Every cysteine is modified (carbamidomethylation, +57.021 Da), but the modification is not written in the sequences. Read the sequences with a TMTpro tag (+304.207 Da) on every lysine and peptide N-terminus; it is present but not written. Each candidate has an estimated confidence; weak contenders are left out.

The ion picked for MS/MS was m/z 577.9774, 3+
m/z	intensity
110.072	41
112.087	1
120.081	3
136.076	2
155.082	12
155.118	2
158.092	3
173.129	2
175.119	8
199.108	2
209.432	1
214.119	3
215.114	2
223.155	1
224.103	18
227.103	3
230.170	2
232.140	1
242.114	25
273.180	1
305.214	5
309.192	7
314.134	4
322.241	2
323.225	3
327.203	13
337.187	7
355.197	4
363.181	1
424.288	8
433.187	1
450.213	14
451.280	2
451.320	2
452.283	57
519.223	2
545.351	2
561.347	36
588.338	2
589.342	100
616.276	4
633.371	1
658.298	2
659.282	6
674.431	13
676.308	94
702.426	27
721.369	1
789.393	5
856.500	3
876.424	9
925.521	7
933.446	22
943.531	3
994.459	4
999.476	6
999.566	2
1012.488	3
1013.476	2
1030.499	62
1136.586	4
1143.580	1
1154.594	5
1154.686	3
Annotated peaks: 110.072 (imm. H); 112.087 (imm. R-NH3); 120.081 (imm. F); 155.082 (int PG); 158.092 (y(1)-NH3); 175.119 (y(1)); 199.108 (int PE-CO); 215.114 (y(2)-NH3); 224.103 (int PGS-H2O); 227.103 (int PE); 232.140 (y(2)); 242.114 (int PGS); 305.214 (intact tag); 314.134 (int PES); 355.197 (int LPGS); 363.181 (y(3)); 424.288 (a(1)); 433.187 (y(4)-NH3); 450.213 (y(4)); 452.283 (b(1)); 561.347 (a(2)); 589.342 (b(2)); 658.298 (y(6)-H2O); 659.282 (y(6)-NH3); 674.431 (a(3)); 676.308 (y(6)); 702.426 (b(3)); 789.393 (y(7)); 856.500 (b(5)); 876.424 (y(8)); 925.521 (b(6)-H2O); 933.446 (y(9)); 943.531 (b(6)); 1012.488 (y(10)-H2O); 1013.476 (y(10)-NH3); 1030.499 (y(10)); 1143.580 (y(11))
Top candidate: FHLPGSIPESMGR - secure
PTMs: only the fixed ones
Chemical formula: C71[13C]7H123N19[15N]2O21S
Error: +0.3 ppm
Explained intensity: 87%
Taxon: Python bivittatus
Measured neutral mass: 1730.910 Da

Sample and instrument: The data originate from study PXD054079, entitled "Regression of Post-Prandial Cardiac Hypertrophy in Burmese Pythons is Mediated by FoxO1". Derived from Python bivittatus. The sample: material: heart ventricle tissue; mixed: pooled feeding timepoints (TMT multiplex). Digestion was done with trypsin. MS used: Q Exactive HF-X. The peak lists were processed by MaxQuant, which moves fragments of known charge to their 1+ m/z.